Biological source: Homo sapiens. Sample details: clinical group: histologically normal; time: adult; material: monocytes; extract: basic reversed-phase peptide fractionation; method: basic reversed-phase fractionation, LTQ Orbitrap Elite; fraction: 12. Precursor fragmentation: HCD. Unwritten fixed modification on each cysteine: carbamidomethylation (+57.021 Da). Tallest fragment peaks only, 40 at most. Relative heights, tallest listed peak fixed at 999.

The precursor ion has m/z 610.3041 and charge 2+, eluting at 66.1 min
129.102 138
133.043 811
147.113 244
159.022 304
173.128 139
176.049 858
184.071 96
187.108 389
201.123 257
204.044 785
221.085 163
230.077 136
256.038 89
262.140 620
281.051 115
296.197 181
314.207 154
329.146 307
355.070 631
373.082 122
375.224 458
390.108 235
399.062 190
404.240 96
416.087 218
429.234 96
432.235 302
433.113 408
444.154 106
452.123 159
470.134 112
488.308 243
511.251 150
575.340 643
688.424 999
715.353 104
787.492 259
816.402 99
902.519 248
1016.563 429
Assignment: (+43.01)-CNDVLSLLDK
Confidence: very high
Not ruled out: none
Formula: C50H86N14O19S
Precursor error: +1.8 ppm
Matched intensity: 71%
Protein: 14-3-3 protein eta (YWHAH, Q04917)
Taxon: Homo sapiens
Neutral mass: 1218.594 Da
Order taken from the database: none
Peak assignments: y6 at 688.42; a1 at 176.05; imm(C(cam)) at 133.04; b1 at 204.04; y5 at 575.34; y2 at 262.14; y3 at 375.22; y9 at 1016.56; b3 at 433.11; int NDV at 329.15; y7 at 787.49; int LS at 201.12; y8 at 902.52; y1 at 147.11; y4 at 488.31; b3-NH3 at 416.09; int LSL-H2O at 296.20; int LSL at 314.21; int LS-CO at 173.13; y1-H2O at 129.10; int ND at 230.08; int SLLD at 429.23